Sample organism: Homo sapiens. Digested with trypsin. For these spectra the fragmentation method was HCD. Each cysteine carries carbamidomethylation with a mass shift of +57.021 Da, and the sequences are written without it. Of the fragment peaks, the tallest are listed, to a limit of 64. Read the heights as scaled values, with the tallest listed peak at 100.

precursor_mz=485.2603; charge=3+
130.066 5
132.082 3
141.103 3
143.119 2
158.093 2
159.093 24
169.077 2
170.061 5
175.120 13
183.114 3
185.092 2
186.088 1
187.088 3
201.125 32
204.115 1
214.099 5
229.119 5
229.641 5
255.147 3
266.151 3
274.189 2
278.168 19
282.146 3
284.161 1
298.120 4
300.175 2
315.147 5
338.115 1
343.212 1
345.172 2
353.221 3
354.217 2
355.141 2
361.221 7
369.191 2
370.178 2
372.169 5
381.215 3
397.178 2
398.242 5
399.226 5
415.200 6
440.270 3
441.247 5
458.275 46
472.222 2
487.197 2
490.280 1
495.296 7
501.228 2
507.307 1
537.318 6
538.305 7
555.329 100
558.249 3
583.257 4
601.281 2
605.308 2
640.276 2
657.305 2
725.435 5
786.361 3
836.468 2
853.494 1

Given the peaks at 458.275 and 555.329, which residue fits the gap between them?
Here the gap is 97.054, a match for proline (P) with its residue mass of 97.053.

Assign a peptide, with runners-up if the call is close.
DLWWQGIPPSVR (prob. 99%)

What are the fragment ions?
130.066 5 ?
132.082 3 ?
141.103 3 ?
143.119 2 ?
158.093 2 y1-NH3
159.093 24 Imm-W
169.077 2 ?
170.061 5 ?
175.120 13 y1
183.114 3 ?
185.092 2 internal PS
186.088 1 internal QG
187.088 3 ?
201.125 32 a2
204.115 1 ?
214.099 5 ?
229.119 5 b2
229.641 5 y4 2+
255.147 3 ?
266.151 3 internal PSV-H2O
274.189 2 y2
278.168 19 y5 2+
282.146 3 internal PPS
284.161 1 internal PSV
298.120 4 ?
300.175 2 ?
315.147 5 internal WQ
338.115 1 ?
343.212 1 y3-H2O
345.172 2 ?
353.221 3 ?
354.217 2 y7-H2O 2+
355.141 2 ?
361.221 7 y3
369.191 2 ?
370.178 2 ?
372.169 5 internal WQG
381.215 3 internal PPSV
397.178 2 ?
398.242 5 ?
399.226 5 ?
415.200 6 b3
440.270 3 ?
441.247 5 y4-NH3
458.275 46 y4
472.222 2 ?
487.197 2 ?
490.280 1 ?
495.296 7 ?
501.228 2 internal WWQ
507.307 1 ?
537.318 6 y5-H2O
538.305 7 y5-NH3
555.329 100 y5
558.249 3 internal WWQG
583.257 4 ?
601.281 2 b4
605.308 2 ?
640.276 2 ?
657.305 2 ?
725.435 5 y7
786.361 3 b6
836.468 2 y8-NH3
853.494 1 y8